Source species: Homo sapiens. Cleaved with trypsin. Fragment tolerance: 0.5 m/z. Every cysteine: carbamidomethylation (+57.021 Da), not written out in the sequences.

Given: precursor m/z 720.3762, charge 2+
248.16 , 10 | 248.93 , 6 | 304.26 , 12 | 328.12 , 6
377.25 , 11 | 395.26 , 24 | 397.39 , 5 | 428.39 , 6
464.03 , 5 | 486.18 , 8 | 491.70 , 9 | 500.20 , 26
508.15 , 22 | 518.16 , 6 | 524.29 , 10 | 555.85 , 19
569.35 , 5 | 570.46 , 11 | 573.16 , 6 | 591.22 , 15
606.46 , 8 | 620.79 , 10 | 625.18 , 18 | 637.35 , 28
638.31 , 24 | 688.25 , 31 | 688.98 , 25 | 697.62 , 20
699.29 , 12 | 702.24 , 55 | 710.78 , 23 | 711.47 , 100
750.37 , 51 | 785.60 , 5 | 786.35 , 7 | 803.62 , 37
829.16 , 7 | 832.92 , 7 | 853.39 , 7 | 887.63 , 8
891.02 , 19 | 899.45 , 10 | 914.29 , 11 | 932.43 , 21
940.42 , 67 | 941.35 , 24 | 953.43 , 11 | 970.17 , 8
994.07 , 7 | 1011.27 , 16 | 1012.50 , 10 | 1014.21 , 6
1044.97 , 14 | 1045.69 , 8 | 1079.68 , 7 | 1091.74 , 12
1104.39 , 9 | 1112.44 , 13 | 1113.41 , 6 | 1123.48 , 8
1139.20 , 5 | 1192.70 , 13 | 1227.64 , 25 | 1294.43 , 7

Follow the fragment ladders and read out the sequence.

The precursor at m/z 720.3762, charge 2+, has a neutral mass of 1438.738 Da.

Reading the y ions from the C-terminus, with water plus a proton (19.018) as the start:
y2 248.16: +229.14 = a gap, perhaps D + N, or K/Q + T
y3 395.26: +147.10 = possibly F, or M(+15.99)
y4 508.15: +112.89 = L/I
y5 637.35: +129.20 = E
y6 750.37: +113.02 = L/I
y ion 940.42: +190.05 = residues not identified by this step
y ion 1011.27: +70.85 = A
y ion 1112.44: +101.17 = T
y ion 1227.64: +115.20 = D
What remains between the final y ion and the whole peptide (MH+)? 212.11 = a gap, perhaps D + P, or L/I + V

Series: b; read from: N-terminus; start: a proton (1.007):
b ion 328.12: +327.11 = residues not identified by this step
b ion 500.20: +172.08 = a gap, perhaps A + T, or D + G
b ion 803.62: +303.42 = a gap, perhaps F + R, or M(+15.99) + R
b ion 932.43: +128.81 = E
b ion 1045.69: +113.26 = L/I
b ion 1192.70: +147.01 = possibly F, or M(+15.99)
Remainder from the last b ion to MH+ minus water: 229.03 = a gap, perhaps D + N, or K/Q + T

These singly charged ions give only part of the sequence: <212.11>DTA<190.05>LEL<147.01><229.14>. Each L may be isoleucine.

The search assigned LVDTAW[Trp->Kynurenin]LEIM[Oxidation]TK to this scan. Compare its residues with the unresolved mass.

LV accounts for the 212.11 gap (calc. 212.152).
W[Trp->Kynurenin] accounts for the 190.05 gap (calc. 190.074).
M[Oxidation] accounts for the 147.01 gap (calc. 147.035).
TK accounts for the 229.14 gap (calc. 229.143).
The peptide's calculated mass is 1438.738 Da.

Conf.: 90%
Identified fragments:
mz,ion
248.16,y(2)
328.12,b(3)
395.26,y(3)
500.20,b(5)
508.15,y(4)
637.35,y(5)
711.47,parent-H2O++
750.37,y(6)
786.35,b(7)-NH3
803.62,b(7)
914.29,b(8)-H2O
932.43,b(8)
940.42,y(7)
941.35,y(7) isotope
1011.27,y(8)
1045.69,b(9)
1112.44,y(9)
1113.41,y(9) isotope
1192.70,b(10)
1227.64,y(10)